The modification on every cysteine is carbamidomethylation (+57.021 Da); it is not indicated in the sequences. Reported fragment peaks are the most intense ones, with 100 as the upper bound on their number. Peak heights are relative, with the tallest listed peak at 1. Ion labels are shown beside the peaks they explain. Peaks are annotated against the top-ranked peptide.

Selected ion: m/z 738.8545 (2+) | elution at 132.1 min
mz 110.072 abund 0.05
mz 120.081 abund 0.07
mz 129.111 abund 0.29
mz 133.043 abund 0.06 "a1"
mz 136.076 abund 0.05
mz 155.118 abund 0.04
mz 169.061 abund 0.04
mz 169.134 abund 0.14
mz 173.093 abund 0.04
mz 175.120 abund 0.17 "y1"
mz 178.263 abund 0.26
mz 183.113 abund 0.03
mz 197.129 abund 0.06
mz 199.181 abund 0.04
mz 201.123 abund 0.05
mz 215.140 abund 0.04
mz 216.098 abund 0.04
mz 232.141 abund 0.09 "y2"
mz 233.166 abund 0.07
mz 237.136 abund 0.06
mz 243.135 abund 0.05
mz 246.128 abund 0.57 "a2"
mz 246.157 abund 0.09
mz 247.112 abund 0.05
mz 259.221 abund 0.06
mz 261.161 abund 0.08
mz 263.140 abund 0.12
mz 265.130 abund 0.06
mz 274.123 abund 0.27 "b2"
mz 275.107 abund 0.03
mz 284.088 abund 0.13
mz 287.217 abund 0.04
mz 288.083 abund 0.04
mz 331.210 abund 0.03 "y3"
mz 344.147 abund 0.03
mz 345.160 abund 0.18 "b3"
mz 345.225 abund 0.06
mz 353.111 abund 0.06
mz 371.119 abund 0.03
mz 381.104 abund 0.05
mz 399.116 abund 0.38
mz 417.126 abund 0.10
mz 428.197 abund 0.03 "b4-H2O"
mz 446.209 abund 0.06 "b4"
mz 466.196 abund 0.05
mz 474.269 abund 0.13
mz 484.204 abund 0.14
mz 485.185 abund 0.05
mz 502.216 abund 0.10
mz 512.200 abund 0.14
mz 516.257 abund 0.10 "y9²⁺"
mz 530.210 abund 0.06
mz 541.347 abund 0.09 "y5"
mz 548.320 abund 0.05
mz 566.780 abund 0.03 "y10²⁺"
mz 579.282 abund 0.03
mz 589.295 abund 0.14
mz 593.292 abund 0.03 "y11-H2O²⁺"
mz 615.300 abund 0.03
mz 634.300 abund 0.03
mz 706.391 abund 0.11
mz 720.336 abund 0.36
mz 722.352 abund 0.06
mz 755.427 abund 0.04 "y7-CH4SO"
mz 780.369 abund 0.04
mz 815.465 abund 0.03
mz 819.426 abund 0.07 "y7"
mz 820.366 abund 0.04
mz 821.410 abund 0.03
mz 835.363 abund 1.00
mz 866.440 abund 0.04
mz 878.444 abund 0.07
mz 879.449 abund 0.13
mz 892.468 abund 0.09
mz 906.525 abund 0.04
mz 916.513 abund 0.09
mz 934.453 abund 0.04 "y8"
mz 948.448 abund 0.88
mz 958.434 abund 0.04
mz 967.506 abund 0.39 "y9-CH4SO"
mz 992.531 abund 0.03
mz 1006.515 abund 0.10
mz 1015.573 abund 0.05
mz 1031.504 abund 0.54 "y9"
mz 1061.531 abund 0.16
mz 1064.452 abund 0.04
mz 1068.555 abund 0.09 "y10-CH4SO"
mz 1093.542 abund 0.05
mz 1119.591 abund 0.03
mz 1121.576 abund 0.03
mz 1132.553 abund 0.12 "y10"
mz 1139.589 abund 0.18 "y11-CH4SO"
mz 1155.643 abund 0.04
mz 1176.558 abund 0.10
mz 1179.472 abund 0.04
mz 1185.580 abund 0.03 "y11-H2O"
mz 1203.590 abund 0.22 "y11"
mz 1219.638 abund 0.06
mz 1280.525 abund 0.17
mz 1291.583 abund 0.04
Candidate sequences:
1. CIATPDMM[+15.9949]PLVGR (toss-up)
2. CIATPDM[+15.9949]MPLVGR (toss-up)
The fragments leave the site open.
Source protein: Large ribosomal subunit protein uL1 (rplA, Q2K9M7)
Species: Rhizobium etli
Neutral mass: 1475.694 Da

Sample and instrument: Taxon: Rhizobium etli CFN 42. Digestion: trypsin. The peptide ions were fragmented by HCD; the mass spectrometer was LTQ.